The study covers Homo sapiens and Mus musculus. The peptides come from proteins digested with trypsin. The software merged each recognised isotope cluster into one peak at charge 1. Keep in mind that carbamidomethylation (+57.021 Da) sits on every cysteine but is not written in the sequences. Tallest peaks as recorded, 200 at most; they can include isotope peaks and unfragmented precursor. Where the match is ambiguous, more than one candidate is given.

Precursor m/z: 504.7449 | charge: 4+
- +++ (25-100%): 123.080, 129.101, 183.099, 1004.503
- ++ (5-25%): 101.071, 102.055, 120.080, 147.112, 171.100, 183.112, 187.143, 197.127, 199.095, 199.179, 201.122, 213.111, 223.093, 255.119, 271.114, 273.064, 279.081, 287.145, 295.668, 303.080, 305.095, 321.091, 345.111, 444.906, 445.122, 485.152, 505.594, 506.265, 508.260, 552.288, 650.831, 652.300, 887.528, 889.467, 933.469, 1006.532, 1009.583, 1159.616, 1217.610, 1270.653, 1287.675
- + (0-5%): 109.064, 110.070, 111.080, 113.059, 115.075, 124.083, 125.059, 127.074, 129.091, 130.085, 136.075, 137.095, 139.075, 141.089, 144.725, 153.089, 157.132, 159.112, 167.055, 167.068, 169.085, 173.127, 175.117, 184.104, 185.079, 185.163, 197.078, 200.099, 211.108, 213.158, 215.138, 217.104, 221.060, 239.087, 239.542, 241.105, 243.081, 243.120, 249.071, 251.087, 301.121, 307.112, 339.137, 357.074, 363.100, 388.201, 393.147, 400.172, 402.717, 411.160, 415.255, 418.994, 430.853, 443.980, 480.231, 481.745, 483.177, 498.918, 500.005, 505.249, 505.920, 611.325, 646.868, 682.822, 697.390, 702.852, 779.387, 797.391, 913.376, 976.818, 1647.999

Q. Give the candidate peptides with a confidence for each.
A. DHASIQM(ox)NVAEVDRTTGR 0.99

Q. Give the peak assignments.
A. 101.071 -> imm Q, 102.055 -> imm E, 110.070 -> imm H, 175.117 -> y1, 197.078 -> b4-H2O 2+, 295.668 -> y5 2+, 393.147 -> b4-H2O, 400.172 -> b7 2+, 402.717 -> y7 2+, 411.160 -> b4, 552.288 -> y10 2+, 650.831 -> y12-CH4SO 2+, 652.300 -> b6, 682.822 -> y12 2+, 913.376 -> b8, 933.469 -> y8, 1004.503 -> y9, 1217.610 -> y11

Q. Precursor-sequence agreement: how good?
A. Referenced to the computed m/z of 504.7445, the error is +0.7 ppm.

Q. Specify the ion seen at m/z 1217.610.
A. m/z 1217.610 is identified as y11, representing the last 11 residues (NVAEVDRTTGR), charge 1+.

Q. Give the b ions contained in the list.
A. b4, b6, b7 and b8.

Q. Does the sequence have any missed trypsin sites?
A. n = 1; after R14.